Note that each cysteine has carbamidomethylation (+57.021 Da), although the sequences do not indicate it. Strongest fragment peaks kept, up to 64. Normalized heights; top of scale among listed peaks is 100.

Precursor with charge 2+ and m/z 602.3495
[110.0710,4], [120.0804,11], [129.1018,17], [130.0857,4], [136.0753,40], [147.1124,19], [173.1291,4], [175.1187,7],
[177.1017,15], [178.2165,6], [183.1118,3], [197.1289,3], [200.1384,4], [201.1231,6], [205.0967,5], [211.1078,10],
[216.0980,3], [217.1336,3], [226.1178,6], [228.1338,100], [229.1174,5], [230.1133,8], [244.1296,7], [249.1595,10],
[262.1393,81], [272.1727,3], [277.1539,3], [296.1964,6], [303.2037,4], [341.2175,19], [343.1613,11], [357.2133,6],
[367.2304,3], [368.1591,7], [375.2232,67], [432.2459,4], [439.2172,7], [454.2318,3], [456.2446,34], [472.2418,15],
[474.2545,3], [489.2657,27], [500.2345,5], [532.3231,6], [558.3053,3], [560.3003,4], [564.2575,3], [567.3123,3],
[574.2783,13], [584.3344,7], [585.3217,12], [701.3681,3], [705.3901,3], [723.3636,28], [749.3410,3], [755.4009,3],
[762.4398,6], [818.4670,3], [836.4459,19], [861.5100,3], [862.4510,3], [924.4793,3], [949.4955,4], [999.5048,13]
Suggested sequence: VTAAEKKTLDK
Confidence: high, 95%
Mods: none | Molecular formula: C52H94N14O18 | Matched intensity: 31% | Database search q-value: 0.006 | Protein's organism: Homo sapiens | Neutral mass: 1202.684 Da
Annotation: 129.1018 (y1-H2O), 130.0857 (y1-NH3), 147.1124 (y1), 173.1291 (a2), 183.1118 (b2-H2O), 201.1231 (b2), 244.1296 (y2-H2O), 262.1393 (y2), 357.2133 (y3-H2O), 375.2232 (y3), 454.2318 (b5-H2O), 472.2418 (b5), 861.5100 (y7)
Apparently also in the isolation window: GFYIYQEGVK/2 at m/z 602.30, with 205.0967 (b2), 303.2037 (y3), 368.1591 (b3), 432.2459 (y4), 560.3003 (y5), 723.3636 (y6), 836.4459 (y7)

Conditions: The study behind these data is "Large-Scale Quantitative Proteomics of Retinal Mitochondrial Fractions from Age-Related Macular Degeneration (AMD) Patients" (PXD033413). Sample from Homo sapiens. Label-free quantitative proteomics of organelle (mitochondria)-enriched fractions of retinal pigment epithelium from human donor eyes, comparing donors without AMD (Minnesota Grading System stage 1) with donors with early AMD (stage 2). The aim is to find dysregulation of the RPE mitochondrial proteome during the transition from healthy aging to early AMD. Digestion was done with trypsin. The peptides were measured on Orbitrap Fusion Lumos.